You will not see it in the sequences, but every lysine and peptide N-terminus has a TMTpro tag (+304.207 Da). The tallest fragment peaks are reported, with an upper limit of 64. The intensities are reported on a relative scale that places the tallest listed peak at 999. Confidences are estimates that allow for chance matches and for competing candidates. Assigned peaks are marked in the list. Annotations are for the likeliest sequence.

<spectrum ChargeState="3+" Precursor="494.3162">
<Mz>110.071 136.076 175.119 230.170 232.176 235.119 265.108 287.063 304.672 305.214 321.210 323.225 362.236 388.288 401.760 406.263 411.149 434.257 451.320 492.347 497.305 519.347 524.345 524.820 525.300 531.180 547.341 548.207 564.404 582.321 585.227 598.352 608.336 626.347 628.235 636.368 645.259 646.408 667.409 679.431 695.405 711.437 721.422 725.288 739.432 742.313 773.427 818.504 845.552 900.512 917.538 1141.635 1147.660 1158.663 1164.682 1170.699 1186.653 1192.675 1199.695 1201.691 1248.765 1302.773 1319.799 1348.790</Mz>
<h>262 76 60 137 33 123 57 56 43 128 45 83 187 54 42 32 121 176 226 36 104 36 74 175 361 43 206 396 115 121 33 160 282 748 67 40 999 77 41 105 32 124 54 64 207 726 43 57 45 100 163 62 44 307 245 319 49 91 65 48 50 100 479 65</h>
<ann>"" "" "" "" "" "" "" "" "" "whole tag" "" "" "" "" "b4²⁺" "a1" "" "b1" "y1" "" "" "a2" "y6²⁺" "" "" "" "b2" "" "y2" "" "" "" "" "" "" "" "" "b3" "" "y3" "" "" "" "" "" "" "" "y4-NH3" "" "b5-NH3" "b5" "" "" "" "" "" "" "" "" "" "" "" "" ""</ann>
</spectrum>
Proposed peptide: EIVRDIK
ID confidence: 0.90
Monoisotopic mass: 1479.9270 Da | Precursor mass error: -0.2 ppm | Share of listed intensity explained: 16% | Bonds covered: 6 of 6 | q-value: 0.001

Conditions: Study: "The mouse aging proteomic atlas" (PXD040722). The sample is from Mus musculus. Sample details: strain: C57BL/6J; genotype: wild type; mixed in run: ages 6, 15, 24 and 30 months. Enzyme: trypsin. Measured on Orbitrap Fusion Lumos.